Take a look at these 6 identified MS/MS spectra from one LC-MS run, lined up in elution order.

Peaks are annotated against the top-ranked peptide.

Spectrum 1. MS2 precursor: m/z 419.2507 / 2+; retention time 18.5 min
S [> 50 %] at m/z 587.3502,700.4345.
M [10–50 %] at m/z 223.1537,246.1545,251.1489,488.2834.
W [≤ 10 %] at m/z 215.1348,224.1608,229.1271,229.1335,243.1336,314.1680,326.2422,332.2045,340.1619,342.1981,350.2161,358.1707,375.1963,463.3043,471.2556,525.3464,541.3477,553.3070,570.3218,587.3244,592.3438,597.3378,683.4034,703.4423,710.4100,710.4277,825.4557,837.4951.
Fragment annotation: 246.15: y2 +AR | 375.20: y3 +E | 488.28: y4 +I | 587.35: y5 +V | 700.43: y6 +I | 251.15: b2 +HI | 350.22: b3 +V | 463.30: b4 +I | 592.34: b5 +E | 229.13: y2-NH3 | 358.17: y3-NH3 | 471.26: y4-NH3 | 570.32: y5-NH3 | 683.40: y6-NH3 | 332.20: b3-H2O | 223.15: a2 | 837.50: precursor | 243.13: IE internal | 314.17: IEA internal | 326.24: IVI internal
Top candidate: HIVIEAR, probability 0.99

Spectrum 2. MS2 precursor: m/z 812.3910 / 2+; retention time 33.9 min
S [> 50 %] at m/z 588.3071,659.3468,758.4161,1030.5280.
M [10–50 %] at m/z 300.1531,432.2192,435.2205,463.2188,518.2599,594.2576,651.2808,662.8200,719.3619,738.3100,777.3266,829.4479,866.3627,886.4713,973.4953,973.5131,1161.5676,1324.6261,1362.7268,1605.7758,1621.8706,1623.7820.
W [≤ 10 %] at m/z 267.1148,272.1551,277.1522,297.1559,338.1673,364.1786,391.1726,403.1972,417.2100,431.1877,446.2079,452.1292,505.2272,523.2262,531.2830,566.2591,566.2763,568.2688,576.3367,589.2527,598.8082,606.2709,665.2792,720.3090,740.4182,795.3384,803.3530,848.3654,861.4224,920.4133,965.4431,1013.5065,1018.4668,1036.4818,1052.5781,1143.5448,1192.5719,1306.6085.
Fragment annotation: 432.22: y4 | 531.28: y5 +V | 588.31: y6 +G | 659.35: y7 +A | 758.42: y8 +V | 829.45: y9 +A | 886.47: y10 +G | 973.51: y11 +S | 1030.53: y12 +G | 1161.57: y13 +M | 1324.63: y14 +Y | 662.82: y14^2 | 719.36: y15^2 +L | 300.15: b3 +ADL | 463.22: b4 +Y | 594.26: b5 +M | 651.28: b6 +G | 738.31: b7 +S | 795.34: b8 +G | 866.36: b9 +A | 965.44: b10 +V | 1036.48: b11 +A | 1192.57: b13 +GV | 740.42: y8-H2O | 435.22: y10-NH3^2 | 1013.51: y12-NH3 | 1143.54: y13-H2O | 1306.61: y14-H2O | 720.31: b7-H2O | 777.33: b8-H2O | 848.37: b9-H2O | 1018.47: b11-H2O | 272.16: a3 | 1623.78: precursor | 277.15: LY internal
Top candidate: ADLYMGSGAVAGVEAGR, probability 0.99

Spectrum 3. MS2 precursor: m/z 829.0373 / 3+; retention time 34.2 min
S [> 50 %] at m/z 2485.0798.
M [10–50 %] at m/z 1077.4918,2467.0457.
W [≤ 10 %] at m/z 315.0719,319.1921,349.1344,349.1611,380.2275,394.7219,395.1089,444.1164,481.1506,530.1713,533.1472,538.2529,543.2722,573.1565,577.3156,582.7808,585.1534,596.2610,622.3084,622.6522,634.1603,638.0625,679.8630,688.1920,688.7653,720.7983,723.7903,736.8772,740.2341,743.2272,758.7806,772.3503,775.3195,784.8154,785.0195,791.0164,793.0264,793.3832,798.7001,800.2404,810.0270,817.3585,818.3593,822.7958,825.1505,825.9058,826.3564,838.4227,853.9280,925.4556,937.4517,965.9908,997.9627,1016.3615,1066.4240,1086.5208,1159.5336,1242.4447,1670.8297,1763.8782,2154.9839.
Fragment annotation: 577.32: y5 | 937.45: y8 +TVC[Carbamidomethyl] | 736.88: y13^2 | 853.93: y15^2 +PH | 1763.88: y16 +G | 1077.49: y19^2 +C[Carbamidomethyl]ET | 791.02: y21^3 +GC[Carbamidomethyl] | 315.07: b3-NH3 | 2485.08: precursor
Top candidate: NGC[Carbamidomethyl]C[Carbamidomethyl]ETGPHDLGLHTVC[Carbamidomethyl]AVMTR, probability 0.90

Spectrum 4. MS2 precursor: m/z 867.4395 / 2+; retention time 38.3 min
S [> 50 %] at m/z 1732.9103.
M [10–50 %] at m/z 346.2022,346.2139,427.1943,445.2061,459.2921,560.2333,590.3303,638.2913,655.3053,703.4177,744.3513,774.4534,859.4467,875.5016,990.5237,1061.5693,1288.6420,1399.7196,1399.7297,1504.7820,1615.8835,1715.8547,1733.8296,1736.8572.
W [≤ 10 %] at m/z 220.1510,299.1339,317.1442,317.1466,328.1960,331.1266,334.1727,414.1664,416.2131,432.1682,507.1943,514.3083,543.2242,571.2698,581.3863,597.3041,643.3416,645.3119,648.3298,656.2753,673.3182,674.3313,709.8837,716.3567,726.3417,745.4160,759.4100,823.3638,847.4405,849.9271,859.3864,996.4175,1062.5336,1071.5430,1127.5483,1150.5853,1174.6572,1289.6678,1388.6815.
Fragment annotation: 346.21: y3 +QAK | 459.29: y4 +L | 590.33: y5 +M | 703.42: y6 +L | 774.45: y7 +A | 875.50: y8 +T | 990.52: y9 +D | 1061.57: y10 +A | 1174.66: y11 +L | 1289.67: y12 +D | 1504.78: y14 +SQ | 317.15: b4 | 445.21: b5 +Q | 560.23: b6 +D | 673.32: b7 +L | 744.35: b8 +A | 859.39: b9 +D | 1388.68: b14 | 1399.73: y13-H2O | 299.13: b4-H2O | 427.19: b5-H2O | 655.31: b7-H2O | 726.34: b8-H2O | 716.36: a8 | 331.13: SQD internal
Top candidate: GATSQDLADTALMLQAK, probability 0.99

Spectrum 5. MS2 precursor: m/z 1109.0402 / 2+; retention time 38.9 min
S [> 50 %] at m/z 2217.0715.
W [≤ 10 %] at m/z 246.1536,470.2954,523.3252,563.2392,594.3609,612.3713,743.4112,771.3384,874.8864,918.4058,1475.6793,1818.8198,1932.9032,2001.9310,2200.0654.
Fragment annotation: 246.15: y2 +AR | 563.24: y5 +DSD | 771.34: y7 +AH | 918.41: y8 +F | 1818.82: y18 | 470.30: b5 | 612.37: b7 +AA | 743.41: b8 +M | 523.33: b6-H2O | 594.36: b7-H2O | 2217.07: precursor
Top candidate: TLALAAAMGNSGQIFAHDSDAR, probability 0.90

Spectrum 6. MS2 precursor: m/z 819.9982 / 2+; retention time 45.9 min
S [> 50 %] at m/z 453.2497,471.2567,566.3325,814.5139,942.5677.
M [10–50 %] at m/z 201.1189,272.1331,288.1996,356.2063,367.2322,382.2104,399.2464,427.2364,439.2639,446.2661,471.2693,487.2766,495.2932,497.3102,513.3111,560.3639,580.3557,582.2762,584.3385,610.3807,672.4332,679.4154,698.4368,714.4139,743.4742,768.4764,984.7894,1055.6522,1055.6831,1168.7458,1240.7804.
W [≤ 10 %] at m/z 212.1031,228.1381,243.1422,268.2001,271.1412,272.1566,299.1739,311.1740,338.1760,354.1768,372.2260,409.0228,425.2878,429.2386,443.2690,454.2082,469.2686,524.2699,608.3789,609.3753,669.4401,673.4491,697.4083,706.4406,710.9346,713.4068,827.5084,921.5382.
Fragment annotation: 288.20: y2 +LR | 446.27: y4 +SA | 672.43: y6 +LL | 743.47: y7 +A | 814.51: y8 +A | 942.57: y9 +Q | 1055.65: y10 +I | 1168.75: y11 +L | 272.16: b3 +TVA | 471.26: b6 +GAA | 584.34: b7 +L | 429.24: y4-NH3 | 399.25: y8-NH3^2 | 710.93: y15-H2O^2 | 311.17: b4-H2O | 382.21: b5-H2O | 453.25: b6-H2O | 566.33: b7-H2O | 679.42: b8-H2O | 271.14: QAA internal
Top candidate: TVAGAALIQAALLSALR, probability 0.99

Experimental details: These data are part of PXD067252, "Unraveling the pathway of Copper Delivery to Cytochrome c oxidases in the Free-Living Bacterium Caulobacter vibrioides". The sample is from Caulobacter vibrioides NA1000. Recorded for this sample: strain: NA1000; material: whole cells. The enzyme used for digestion was trypsin. The instrument was timsTOF Pro.